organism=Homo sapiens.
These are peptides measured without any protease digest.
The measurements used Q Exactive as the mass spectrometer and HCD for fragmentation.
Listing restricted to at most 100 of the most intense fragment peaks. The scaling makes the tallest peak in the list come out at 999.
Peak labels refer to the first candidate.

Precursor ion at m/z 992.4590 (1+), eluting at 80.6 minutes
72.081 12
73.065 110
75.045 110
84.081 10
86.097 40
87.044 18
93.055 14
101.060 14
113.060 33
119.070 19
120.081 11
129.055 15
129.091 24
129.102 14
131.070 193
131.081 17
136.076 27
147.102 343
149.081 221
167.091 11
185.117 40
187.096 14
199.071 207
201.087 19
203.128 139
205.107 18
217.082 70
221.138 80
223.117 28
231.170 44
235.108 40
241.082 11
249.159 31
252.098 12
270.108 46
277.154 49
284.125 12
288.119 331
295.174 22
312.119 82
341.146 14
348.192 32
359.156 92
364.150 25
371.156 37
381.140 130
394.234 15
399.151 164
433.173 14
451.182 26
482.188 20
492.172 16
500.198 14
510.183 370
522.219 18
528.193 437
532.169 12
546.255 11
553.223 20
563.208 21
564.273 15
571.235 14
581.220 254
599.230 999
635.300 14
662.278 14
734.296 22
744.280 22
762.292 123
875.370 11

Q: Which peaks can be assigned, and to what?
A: y2 +LV = 231.17 | y3 +Y = 394.23 | b2 +(-17.03)-QE = 241.08 | b3 +A = 312.12 | b4 +S = 399.15 | b5 +E = 528.19 | b6 +A = 599.23 | b7 +Y = 762.29 | b8 +L = 875.37 | b4-H2O = 381.14 | b5-H2O = 510.18 | b6-H2O = 581.22 | b7-H2O = 744.28 | a3 = 284.13 | a4 = 371.16 | a5 = 500.20 | a6 = 571.24 | a7 = 734.30 | internal-SE-H2O = 199.07 | internal-EA = 201.09 | internal-SE = 217.08 | internal-AY = 235.11 | internal-YL-CO = 249.16 | internal-EAS-H2O = 270.11 | internal-YL = 277.15 | internal-EAS = 288.12 | internal-AYL = 348.19 | internal-ASEA = 359.16 | internal-EAY = 364.15 | internal-SEAY = 451.18 | immonium V = 72.08 | immonium L/I = 86.10 | immonium Y = 136.08

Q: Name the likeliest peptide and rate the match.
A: (-17.03)-QEASEAYLV
Chance of being right: 0.99

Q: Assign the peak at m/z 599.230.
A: m/z 599.230 corresponds to b6, i.e. the first 6 residues (QEASEA), charge 1+.

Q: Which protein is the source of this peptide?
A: Histone H3.3 (H3-3A, P84243), residues 94 to 102 (shared; other genes: 4).